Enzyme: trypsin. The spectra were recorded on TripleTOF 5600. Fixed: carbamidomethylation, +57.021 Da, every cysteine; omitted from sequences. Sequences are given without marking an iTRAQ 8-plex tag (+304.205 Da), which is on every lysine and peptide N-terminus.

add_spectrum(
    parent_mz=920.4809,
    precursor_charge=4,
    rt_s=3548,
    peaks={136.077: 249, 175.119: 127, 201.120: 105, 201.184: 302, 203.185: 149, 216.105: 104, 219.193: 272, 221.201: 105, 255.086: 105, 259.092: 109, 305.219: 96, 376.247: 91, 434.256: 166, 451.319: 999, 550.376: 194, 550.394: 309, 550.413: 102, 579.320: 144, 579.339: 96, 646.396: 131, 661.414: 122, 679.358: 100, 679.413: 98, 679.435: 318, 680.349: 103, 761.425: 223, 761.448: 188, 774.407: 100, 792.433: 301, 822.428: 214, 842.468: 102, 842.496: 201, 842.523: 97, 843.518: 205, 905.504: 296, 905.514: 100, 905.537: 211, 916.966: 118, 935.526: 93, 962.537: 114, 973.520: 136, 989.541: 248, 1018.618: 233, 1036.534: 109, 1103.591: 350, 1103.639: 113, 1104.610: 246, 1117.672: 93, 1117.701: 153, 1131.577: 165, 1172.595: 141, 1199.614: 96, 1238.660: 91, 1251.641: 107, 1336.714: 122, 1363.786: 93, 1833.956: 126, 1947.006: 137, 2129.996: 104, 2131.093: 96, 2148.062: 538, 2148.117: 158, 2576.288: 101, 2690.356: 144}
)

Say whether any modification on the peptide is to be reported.
The answer is no.

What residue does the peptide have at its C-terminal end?
Lysine [K].

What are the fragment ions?
mz,ion
451.319,y1 +K
550.394,y2 +V
679.435,y3 +E
842.496,y4 +Y
2576.288,y19
434.256,b1 +E
646.396,b3 +LV
761.425,b4 +D
989.541,b6 +VE
1103.591,b7 +N
916.966,b13++
973.520,b14++ +L
2148.062,b16 +SD
2690.356,b21
661.414,y3-H2O
1172.595,b18-H2O++
136.077,imm(Y)

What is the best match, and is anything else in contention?
ELVDVENFLMSHNLSDLTNVDFYEVK
How sure: confident
Alternative assignments: -
Looks chimeric with: ATSDLLLVQSDLYTLQDGFVTR (3+), giving y1 175.119, b4 679.358, b7 1018.618, b8 1117.672, y10 1199.614